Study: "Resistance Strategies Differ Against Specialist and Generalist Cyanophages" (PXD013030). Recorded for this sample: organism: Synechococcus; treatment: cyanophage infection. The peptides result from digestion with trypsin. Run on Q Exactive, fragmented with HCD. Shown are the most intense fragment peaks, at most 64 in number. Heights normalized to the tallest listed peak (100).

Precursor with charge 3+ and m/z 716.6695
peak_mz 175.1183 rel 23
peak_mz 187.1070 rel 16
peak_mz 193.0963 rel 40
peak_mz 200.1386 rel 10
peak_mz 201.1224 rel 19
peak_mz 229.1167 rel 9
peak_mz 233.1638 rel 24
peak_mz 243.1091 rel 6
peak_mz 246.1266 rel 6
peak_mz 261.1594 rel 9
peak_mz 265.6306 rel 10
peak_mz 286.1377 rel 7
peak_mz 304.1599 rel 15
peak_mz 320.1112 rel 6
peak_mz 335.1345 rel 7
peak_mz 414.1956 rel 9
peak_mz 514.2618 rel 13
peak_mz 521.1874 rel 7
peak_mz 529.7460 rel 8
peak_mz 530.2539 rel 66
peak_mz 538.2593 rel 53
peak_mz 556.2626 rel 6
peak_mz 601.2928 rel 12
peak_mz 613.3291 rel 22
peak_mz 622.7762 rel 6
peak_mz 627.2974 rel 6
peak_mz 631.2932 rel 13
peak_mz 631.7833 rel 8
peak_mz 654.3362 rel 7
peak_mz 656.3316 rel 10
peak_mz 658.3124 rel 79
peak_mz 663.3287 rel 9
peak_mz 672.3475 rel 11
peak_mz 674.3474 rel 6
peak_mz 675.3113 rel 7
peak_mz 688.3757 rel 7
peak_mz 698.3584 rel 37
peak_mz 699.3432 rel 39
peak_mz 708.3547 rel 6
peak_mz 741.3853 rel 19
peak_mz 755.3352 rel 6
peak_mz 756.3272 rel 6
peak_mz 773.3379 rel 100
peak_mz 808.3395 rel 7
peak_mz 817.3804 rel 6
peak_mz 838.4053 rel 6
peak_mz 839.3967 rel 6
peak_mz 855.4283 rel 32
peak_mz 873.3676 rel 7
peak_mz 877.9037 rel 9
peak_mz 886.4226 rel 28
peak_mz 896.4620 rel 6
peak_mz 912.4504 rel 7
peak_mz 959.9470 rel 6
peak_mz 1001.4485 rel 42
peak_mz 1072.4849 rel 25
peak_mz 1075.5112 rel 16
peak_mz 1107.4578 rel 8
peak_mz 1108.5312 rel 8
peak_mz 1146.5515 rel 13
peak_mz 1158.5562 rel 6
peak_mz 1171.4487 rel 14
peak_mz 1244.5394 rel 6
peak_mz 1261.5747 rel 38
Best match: no reliable match
Observed mass: 2146.987 Da